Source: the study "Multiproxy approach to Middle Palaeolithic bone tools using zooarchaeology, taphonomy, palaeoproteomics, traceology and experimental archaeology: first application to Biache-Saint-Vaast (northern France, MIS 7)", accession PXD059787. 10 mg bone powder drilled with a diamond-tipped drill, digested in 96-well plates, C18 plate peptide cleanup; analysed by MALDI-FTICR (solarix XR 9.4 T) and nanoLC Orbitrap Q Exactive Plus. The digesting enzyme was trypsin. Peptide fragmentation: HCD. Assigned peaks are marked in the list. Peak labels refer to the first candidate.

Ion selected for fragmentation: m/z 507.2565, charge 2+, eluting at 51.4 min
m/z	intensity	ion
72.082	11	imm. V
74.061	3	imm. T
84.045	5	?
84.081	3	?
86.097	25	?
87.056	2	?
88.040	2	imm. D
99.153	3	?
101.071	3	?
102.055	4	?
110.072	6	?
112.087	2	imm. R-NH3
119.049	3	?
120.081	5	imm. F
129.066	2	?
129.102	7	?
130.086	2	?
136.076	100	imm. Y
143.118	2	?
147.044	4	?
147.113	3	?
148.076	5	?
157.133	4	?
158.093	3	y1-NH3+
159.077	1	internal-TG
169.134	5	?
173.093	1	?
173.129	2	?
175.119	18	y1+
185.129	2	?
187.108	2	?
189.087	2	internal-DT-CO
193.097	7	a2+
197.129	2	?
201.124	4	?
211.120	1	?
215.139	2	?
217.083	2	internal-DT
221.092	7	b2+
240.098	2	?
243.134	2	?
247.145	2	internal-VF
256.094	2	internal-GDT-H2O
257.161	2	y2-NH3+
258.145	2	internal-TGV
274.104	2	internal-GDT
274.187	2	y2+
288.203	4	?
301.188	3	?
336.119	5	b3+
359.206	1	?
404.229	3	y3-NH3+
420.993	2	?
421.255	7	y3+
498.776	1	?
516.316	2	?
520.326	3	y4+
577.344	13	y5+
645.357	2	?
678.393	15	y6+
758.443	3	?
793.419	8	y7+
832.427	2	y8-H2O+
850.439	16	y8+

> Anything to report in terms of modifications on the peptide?
No, nothing to report.

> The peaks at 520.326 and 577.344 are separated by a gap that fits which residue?
Spacing 57.018 -> glycine (G), residue mass 57.021.

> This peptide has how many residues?
The peptide is 9 residues long.

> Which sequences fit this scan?
1. YGDTGVFVR: 99%

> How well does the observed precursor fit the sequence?
The deviation from the calculated m/z of 507.2562 is +0.6 ppm.

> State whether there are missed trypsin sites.
The peptide contains none.